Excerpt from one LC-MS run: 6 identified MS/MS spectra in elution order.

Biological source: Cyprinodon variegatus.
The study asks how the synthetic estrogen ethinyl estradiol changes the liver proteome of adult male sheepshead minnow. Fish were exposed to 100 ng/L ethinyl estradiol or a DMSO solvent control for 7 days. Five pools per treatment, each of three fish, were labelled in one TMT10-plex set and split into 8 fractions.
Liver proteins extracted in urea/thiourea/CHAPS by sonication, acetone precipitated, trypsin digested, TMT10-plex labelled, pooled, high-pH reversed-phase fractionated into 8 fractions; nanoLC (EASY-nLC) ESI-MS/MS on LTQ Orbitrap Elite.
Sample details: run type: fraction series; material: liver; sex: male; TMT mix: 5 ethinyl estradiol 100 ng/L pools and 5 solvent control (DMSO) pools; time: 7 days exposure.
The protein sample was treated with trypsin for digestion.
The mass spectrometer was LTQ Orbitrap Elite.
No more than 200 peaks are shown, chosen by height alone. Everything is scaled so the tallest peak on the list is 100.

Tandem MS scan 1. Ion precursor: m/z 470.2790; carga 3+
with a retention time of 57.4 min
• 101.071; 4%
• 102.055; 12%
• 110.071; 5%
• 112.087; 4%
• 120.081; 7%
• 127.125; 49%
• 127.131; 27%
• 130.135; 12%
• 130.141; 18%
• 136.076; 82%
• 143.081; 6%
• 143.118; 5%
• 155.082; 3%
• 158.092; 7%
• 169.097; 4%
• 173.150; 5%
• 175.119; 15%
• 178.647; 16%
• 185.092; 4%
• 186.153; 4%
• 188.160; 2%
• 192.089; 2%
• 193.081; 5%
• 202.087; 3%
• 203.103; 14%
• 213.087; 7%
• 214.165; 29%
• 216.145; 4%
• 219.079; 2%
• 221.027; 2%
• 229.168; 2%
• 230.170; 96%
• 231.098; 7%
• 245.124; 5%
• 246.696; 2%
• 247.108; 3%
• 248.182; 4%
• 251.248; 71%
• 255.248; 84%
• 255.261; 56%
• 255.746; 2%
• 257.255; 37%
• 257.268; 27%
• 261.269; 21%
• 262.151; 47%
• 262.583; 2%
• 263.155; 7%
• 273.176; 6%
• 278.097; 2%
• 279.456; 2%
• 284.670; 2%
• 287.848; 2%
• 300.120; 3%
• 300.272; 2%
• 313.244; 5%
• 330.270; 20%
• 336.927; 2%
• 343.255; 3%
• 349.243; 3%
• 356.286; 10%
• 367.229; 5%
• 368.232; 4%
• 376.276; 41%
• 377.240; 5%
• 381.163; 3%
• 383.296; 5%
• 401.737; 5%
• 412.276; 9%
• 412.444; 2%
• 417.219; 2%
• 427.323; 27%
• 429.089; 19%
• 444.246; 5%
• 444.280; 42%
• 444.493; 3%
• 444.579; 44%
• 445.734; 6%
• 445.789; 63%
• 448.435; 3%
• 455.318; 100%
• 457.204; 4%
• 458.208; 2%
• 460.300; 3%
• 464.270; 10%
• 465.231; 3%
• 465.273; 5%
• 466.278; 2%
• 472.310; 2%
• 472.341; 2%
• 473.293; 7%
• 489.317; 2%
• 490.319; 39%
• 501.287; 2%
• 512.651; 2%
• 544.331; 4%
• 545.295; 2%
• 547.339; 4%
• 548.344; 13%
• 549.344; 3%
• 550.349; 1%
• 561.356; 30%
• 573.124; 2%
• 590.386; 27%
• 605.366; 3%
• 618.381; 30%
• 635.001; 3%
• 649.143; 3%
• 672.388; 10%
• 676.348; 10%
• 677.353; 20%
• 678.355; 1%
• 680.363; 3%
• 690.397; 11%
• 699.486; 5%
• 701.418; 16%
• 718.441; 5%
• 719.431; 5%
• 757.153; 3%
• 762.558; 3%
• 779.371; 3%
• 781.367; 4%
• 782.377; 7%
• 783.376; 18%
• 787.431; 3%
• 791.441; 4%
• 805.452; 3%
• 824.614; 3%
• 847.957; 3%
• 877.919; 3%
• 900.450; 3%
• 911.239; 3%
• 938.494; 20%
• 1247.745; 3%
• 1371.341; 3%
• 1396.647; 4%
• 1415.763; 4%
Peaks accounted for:
mz,ion
376.276,y1
561.356,y3
690.397,y4
791.441,y5
377.240,b1
490.319,b2
618.381,b3
719.431,b4
473.293,y2-NH3
544.331,y3-NH3
672.388,y4-H2O
472.310,b2-H2O
701.418,b4-H2O
349.243,a1
590.386,a3
464.270,parent-H2O^3
101.071,Q immonium
102.055,E immonium
120.081,F immonium
230.170,whole tag
127.125,reporter ion
127.131,reporter ion
130.135,reporter ion
130.141,reporter ion
Peptide call: [TMT6plex]-FIQTEANK[TMT6plex]
Confidence in the match: 99%
PTMs: a TMT 6/10/11-plex tag on the N-terminus and a TMT 6/10/11-plex tag on K8; Formula: C58[13C]8H107N13[15N]2O18; Calculated mass: 1407.8128 Da; Precursor mass error: +1.7 ppm; Explained intensity: 28%; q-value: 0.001; Protein match: Ig-like domain-containing protein (A0A3Q2CRF3); Location: 117-124; Species: Cyprinodon variegatus

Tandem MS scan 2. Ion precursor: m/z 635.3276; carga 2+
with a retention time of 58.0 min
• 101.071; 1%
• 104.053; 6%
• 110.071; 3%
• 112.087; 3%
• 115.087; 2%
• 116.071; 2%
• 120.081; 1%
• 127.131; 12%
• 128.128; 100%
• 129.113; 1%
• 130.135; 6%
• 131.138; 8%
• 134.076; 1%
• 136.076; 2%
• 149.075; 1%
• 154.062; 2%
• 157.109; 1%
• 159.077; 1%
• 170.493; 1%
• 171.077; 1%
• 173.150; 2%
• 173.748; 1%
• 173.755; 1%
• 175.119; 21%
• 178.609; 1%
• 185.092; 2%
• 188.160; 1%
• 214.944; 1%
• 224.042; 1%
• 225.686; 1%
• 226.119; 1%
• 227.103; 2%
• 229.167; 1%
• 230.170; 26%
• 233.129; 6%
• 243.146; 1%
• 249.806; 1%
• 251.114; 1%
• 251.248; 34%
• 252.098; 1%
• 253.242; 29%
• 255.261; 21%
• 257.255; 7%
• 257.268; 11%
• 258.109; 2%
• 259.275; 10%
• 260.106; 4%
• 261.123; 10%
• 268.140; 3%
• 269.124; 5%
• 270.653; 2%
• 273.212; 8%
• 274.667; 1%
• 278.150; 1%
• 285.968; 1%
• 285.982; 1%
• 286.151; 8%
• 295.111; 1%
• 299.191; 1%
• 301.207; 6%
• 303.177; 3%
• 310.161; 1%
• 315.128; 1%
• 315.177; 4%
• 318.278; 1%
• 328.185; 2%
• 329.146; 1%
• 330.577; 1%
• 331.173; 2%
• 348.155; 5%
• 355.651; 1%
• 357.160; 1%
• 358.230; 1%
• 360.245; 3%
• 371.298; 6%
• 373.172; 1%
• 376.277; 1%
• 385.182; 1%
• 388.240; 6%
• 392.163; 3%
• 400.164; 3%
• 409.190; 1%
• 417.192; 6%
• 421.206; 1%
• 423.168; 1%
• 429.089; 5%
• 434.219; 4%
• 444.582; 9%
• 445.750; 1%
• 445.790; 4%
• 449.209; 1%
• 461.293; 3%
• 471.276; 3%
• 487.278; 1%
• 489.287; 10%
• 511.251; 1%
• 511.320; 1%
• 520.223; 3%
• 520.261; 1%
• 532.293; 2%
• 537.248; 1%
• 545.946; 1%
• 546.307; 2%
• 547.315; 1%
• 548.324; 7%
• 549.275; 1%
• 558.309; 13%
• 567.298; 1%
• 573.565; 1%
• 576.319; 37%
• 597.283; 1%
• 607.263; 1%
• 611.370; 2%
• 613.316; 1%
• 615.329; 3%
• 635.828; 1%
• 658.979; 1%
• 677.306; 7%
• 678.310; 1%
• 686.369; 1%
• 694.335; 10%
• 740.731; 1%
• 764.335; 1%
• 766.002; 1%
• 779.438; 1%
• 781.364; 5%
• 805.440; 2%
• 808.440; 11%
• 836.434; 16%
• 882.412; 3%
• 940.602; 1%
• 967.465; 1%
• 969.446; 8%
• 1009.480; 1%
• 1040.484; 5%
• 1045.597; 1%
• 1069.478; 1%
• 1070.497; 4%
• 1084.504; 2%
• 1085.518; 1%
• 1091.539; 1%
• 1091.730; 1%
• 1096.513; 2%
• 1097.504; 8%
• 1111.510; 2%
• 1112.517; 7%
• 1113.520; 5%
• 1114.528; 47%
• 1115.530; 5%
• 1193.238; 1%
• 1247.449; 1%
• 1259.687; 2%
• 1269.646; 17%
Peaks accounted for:
mz,ion
175.119,y1
303.177,y2
434.219,y3
597.283,y4
694.335,y5
781.364,y6
882.412,y7
969.446,y8
301.207,b1
388.240,b2
489.287,b3
576.319,b4
836.434,b6
157.109,y1-H2O
286.151,y2-NH3
417.192,y3-NH3
677.306,y5-NH3
764.335,y6-NH3
471.276,b3-H2O
558.309,b4-H2O
273.212,a1
360.245,a2
461.293,a3
548.324,a4
808.440,a6
1269.646,parent
348.155,internal SPY
373.172,internal STSP
392.163,internal PYM
423.168,internal YMQ
520.223,internal PYMQ
101.071,Q immonium
104.053,M immonium
112.087,R-NH3 immonium
129.113,R immonium
136.076,Y immonium
230.170,whole tag
127.131,reporter ion
128.128,reporter ion
130.135,reporter ion
131.138,reporter ion
678.310,y5-NH3+i
Peptide call: [TMT6plex]-ASTSPYMQR
Confidence in the match: 99%
PTMs: a TMT 6/10/11-plex tag on the N-terminus; Formula: C51[13C]4H89N14[15N]O17S; Calculated mass: 1268.6386 Da; Precursor mass error: +1.6 ppm; Explained intensity: 53%; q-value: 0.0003; Protein match: Protein AMBP (A0A3Q2E1V6); Location: 51-59; Species: Cyprinodon variegatus

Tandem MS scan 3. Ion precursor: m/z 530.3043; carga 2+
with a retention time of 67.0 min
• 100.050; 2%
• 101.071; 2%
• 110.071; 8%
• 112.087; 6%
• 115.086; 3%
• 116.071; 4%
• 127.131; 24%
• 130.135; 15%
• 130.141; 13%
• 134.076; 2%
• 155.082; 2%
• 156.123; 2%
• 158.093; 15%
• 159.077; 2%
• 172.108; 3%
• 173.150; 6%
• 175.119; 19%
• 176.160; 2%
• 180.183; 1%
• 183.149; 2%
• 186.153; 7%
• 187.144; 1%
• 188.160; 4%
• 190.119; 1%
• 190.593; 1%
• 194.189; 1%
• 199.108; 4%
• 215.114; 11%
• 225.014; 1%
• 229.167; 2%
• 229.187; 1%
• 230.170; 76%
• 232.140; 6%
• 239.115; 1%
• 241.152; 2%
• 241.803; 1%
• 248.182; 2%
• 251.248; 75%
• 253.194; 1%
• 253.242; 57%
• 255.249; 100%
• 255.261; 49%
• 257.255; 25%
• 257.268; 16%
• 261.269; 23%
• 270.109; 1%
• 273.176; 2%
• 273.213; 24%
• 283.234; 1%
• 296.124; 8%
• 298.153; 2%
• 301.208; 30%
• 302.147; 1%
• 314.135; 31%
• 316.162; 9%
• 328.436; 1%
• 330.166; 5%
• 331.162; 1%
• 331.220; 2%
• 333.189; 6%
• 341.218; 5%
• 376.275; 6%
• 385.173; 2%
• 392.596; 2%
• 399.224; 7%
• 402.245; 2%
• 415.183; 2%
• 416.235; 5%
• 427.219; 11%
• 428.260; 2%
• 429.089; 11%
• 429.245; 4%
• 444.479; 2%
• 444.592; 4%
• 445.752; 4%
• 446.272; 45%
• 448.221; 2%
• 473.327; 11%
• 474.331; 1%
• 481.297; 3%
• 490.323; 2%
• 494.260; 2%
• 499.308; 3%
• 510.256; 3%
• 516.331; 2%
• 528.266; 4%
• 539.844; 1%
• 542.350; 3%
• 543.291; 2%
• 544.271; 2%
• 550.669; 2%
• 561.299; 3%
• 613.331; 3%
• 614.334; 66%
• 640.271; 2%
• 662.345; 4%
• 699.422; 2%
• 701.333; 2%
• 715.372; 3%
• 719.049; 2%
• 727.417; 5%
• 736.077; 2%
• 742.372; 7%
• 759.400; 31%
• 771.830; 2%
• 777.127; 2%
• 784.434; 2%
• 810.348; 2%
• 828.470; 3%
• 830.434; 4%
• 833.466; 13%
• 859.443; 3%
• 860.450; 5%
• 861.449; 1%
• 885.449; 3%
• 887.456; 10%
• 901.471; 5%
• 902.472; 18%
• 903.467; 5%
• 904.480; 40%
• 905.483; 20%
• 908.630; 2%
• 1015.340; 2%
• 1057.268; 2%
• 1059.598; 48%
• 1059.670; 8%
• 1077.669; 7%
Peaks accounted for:
mz,ion
175.119,y1
232.140,y2
333.189,y3
446.272,y4
561.299,y5
662.345,y6
759.400,y7
301.208,b1
499.308,b3
614.334,b4
727.417,b5
828.470,b6
158.093,y1-NH3
215.114,y2-NH3
316.162,y3-NH3
428.260,y4-H2O
429.245,y4-NH3
543.291,y5-H2O
544.271,y5-NH3
742.372,y7-NH3
481.297,b3-H2O
273.213,a1
699.422,a5
1059.598,parent
296.124,internal PTD-H2O
314.135,internal PTD
330.166,internal TDL
427.219,internal PTDL
528.266,internal PTDLT
112.087,R-NH3 immonium
230.170,whole tag
127.131,reporter ion
130.135,reporter ion
130.141,reporter ion
Peptide call: [TMT6plex]-APTDLTGR
Confidence in the match: 99%
PTMs: a TMT 6/10/11-plex tag on the N-terminus; Formula: C42[13C]4H79N12[15N]O15; Calculated mass: 1058.5923 Da; Precursor mass error: +1.6 ppm; Explained intensity: 45%; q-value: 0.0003

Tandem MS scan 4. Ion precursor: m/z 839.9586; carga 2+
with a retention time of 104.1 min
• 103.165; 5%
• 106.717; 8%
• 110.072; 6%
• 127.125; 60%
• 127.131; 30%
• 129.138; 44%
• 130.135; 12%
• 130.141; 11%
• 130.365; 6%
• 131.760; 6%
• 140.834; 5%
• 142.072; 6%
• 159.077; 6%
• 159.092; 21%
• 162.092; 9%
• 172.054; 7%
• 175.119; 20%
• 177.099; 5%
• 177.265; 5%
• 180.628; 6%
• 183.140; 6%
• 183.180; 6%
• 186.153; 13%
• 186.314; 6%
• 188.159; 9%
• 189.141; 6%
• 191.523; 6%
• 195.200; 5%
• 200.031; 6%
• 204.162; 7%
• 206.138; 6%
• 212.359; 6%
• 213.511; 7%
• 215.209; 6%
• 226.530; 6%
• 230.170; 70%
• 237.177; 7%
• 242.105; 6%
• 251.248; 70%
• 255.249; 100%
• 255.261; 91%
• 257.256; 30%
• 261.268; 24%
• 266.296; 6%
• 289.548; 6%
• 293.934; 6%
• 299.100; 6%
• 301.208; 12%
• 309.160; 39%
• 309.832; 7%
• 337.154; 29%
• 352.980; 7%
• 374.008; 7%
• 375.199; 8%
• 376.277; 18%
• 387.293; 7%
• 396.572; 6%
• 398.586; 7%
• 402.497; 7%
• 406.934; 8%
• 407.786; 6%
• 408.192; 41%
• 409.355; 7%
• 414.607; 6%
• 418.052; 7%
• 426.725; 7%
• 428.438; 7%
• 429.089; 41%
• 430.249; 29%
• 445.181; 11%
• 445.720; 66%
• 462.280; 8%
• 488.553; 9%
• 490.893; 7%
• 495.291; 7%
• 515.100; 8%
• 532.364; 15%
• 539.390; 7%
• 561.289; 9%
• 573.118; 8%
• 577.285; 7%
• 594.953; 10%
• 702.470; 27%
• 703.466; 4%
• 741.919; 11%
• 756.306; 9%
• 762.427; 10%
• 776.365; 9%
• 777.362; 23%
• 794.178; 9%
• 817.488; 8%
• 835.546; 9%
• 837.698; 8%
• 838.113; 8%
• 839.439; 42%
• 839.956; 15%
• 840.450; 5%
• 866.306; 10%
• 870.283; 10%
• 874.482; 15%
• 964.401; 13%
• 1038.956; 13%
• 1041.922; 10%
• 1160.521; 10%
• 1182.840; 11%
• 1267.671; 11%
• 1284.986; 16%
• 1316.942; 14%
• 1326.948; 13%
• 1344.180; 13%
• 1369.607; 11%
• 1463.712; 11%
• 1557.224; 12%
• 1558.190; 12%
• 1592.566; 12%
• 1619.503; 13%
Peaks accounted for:
mz,ion
376.277,y1
532.364,y3
702.470,y5
301.208,b1
430.249,b2
561.289,b3
777.362,b5
839.956,parent^2
230.170,whole tag
127.125,reporter ion
127.131,reporter ion
129.138,reporter ion
130.135,reporter ion
130.141,reporter ion
840.450,parent^2+i
Peptide call: [TMT6plex]-AEMTDAEGLGVK[TMT6plex]
Confidence in the match: 90%
PTMs: a TMT 6/10/11-plex tag on the N-terminus and a TMT 6/10/11-plex tag on K12; Formula: C66[13C]8H125N15[15N]2O24S; Calculated mass: 1677.9013 Da; Precursor mass error: +0.8 ppm; Explained intensity: 22%; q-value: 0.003

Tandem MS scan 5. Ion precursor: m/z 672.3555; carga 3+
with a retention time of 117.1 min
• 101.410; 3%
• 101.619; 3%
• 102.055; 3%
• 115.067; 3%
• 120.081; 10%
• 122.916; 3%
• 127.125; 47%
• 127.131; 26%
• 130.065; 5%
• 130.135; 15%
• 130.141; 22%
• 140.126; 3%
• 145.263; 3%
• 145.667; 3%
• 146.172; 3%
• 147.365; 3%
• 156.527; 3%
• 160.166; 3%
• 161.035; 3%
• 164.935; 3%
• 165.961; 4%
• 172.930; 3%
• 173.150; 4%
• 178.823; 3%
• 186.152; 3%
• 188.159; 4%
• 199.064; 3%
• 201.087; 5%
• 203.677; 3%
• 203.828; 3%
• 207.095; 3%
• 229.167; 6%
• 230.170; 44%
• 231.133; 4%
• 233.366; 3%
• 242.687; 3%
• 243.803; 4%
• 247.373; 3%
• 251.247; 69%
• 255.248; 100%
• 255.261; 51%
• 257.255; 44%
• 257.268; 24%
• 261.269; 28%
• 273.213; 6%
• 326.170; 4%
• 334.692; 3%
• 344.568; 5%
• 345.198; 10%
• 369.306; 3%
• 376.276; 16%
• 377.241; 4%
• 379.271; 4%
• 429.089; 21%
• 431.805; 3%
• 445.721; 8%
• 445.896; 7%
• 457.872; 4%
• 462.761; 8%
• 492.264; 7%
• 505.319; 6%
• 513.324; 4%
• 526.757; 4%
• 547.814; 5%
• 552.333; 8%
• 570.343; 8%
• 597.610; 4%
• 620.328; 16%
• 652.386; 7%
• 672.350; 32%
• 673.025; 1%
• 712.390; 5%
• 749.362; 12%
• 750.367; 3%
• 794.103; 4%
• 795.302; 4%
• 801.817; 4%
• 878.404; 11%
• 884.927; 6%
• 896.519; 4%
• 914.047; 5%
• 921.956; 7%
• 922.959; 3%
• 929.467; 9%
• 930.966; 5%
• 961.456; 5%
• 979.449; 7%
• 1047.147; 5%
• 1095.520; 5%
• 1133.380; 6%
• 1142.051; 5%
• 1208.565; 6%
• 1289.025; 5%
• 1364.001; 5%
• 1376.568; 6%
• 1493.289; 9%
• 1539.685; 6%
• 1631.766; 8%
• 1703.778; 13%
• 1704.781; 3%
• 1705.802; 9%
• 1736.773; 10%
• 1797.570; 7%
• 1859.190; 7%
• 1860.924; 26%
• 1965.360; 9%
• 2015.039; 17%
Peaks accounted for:
mz,ion
376.276,y1
505.319,y2
652.386,y3
345.198,b1
492.264,b2
620.328,b3
749.362,b4
878.404,b5
979.449,b6
961.456,b6-H2O
672.350,parent^3
2015.039,parent
102.055,E immonium
120.081,F immonium
230.170,whole tag
127.125,reporter ion
127.131,reporter ion
130.135,reporter ion
130.141,reporter ion
750.367,b4+i
Peptide call: [TMT6plex]-DFQEETLRDFEK[TMT6plex]
Confidence in the match: 90%
PTMs: a TMT 6/10/11-plex tag on the N-terminus and a TMT 6/10/11-plex tag on K12; Formula: C84[13C]8H141N19[15N]2O29; Calculated mass: 2014.0413 Da; Precursor mass error: +1.7 ppm; Explained intensity: 30%; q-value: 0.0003

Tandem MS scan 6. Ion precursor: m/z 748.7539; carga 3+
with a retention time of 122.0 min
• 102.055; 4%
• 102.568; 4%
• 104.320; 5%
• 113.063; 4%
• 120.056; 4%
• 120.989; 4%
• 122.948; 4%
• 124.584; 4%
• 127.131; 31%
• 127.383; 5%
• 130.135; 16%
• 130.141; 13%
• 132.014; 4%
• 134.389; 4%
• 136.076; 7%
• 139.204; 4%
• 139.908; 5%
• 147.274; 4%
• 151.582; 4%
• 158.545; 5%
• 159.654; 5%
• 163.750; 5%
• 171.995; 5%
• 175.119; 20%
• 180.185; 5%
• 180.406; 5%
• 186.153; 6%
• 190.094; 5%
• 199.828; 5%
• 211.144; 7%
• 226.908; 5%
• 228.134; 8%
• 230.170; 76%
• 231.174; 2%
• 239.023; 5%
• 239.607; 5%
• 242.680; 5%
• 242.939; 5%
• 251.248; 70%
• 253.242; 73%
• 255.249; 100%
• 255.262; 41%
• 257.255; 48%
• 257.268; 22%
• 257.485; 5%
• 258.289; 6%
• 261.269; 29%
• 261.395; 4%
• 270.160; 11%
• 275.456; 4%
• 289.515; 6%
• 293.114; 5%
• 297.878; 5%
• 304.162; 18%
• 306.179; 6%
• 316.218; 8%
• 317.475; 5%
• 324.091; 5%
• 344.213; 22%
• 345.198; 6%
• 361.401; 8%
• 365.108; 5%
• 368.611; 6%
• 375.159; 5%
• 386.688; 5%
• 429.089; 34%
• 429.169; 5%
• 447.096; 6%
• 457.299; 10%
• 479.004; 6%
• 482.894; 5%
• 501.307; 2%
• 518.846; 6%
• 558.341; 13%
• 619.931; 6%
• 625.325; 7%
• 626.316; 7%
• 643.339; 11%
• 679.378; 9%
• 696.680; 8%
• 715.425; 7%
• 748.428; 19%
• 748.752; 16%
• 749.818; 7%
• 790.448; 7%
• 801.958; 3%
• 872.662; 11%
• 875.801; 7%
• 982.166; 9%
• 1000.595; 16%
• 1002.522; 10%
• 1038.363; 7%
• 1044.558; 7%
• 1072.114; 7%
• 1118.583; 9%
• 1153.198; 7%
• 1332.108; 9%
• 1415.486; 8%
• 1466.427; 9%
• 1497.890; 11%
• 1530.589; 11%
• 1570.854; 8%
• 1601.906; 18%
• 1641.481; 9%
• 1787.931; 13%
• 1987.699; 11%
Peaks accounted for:
mz,ion
175.119,y1
304.162,y2
643.339,y5
1000.595,y6
679.378,y9^2
1787.931,y13
344.213,b1
457.299,b2
558.341,b3
1002.522,b7
1601.906,b10
625.325,y5-H2O
626.316,y5-NH3
316.218,a1
748.752,parent^3
102.055,E immonium
230.170,whole tag
127.131,reporter ion
130.135,reporter ion
130.141,reporter ion
231.174,whole tag+i
Peptide call: [TMT6plex]-NLTLSEDLEK[TMT6plex]PLEER
Confidence in the match: 99%
PTMs: a TMT 6/10/11-plex tag on the N-terminus and a TMT 6/10/11-plex tag on K10; Formula: C92[13C]8H168N22[15N]2O33; Calculated mass: 2243.2415 Da; Precursor mass error: -0.7 ppm; Explained intensity: 28%; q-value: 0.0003